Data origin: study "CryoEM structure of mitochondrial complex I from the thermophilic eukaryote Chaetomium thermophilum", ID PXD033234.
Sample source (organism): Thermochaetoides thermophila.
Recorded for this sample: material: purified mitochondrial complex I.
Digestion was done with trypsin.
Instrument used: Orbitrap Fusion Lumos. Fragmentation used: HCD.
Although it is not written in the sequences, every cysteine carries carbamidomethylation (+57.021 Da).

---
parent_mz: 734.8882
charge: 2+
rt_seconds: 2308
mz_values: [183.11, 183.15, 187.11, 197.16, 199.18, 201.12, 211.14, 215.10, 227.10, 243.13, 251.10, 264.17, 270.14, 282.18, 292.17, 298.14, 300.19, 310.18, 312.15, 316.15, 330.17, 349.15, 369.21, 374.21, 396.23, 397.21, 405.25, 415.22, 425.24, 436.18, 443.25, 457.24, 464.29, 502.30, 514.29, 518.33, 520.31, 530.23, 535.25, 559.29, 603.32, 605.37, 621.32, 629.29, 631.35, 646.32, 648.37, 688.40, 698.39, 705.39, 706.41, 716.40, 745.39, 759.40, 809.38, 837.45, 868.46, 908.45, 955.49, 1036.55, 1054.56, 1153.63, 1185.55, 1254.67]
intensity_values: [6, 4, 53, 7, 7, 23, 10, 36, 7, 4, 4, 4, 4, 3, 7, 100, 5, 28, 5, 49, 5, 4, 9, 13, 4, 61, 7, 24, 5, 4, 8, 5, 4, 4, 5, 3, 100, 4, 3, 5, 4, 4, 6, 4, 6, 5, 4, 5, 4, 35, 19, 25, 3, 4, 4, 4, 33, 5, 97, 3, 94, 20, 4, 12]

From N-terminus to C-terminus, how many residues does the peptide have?
13 residues in total.

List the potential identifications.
{"DVTVVSYGQPLYK": 0.99}

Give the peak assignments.
y2 (310.18) | y4 (520.31) | y5 (648.37) | y6 (705.39) | y7 (868.46) | y8 (955.49) | y9 (1054.56) | y10 (1153.63) | y11 (1254.67) | b2 (215.10) | b3 (316.15) | b4 (415.22) | b5 (514.29) | y2-H2O (292.17) | y3-H2O (405.25) | y4-H2O (502.30) | y5-NH3 (631.35) | y9-H2O (1036.55) | b3-H2O (298.14) | b4-H2O (397.21) | a2 (187.11) | internal-VT-H2O (183.11) | internal-PL-CO (183.15) | internal-VT (201.12) | internal-PL (211.14) | internal-SY (251.10) | internal-VTV-H2O (282.18) | internal-VTV (300.19) | internal-YGQ (349.15) | internal-PLY (374.21) | internal-GQPL (396.23) | internal-SYGQ (436.18)

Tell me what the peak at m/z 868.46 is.
m/z 868.46 is identified as y7, representing the last 7 residues (YGQPLYK), charge 1+.

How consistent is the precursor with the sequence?
m/z calculated: 734.8877. Resulting error: +0.6 ppm.

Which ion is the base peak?
That peak, m/z 298.14, is b3-H2O: the first 3 residues (DVT), charge 1+ after loss of water.

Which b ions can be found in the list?
b2, b3, b4 and b5.